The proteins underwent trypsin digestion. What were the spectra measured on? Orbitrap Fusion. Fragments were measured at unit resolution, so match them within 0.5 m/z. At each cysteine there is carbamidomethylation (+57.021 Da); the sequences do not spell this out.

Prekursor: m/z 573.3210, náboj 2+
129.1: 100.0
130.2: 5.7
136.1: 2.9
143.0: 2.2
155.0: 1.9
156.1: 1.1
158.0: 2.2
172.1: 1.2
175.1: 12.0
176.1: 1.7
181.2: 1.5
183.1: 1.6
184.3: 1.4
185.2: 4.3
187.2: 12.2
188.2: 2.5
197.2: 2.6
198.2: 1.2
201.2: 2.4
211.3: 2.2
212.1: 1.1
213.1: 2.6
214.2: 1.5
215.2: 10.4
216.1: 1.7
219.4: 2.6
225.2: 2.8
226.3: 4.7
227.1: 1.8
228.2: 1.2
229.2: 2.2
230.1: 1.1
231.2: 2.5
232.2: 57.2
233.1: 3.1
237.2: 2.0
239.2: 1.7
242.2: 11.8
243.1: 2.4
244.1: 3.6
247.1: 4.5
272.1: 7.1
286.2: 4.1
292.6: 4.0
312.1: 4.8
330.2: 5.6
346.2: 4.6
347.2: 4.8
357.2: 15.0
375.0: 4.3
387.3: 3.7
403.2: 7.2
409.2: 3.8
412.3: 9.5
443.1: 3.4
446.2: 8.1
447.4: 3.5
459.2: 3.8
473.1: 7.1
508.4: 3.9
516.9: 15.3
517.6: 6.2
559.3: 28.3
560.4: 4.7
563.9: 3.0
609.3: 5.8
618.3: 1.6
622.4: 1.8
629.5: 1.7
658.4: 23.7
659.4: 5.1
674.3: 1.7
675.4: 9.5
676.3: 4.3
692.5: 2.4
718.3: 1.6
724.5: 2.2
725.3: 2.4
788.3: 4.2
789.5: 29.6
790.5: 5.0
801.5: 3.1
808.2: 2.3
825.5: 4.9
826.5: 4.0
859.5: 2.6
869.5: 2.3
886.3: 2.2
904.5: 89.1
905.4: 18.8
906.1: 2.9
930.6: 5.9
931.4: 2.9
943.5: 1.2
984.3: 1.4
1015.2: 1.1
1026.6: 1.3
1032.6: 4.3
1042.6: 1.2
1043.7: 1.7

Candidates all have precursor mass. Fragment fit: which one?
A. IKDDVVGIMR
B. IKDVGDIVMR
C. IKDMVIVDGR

Best fit: C
A count of matched b and y ions gives 9 for A, 8 for B and 12 for C.

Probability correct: 99%
Fragment assignments: 175.1: y1, 215.2: y2-NH3, 225.2: b2-NH3, 232.2: y2, 242.2: b2, 347.2: y3, 357.2: b3, 446.2: y4, 516.9: y9++, 559.3: y5, 560.4: y5 isotope, 658.4: y6, 659.4: y6 isotope, 789.5: y7, 790.5: y7 isotope, 904.5: y8, 905.4: y8 isotope, 1032.6: y9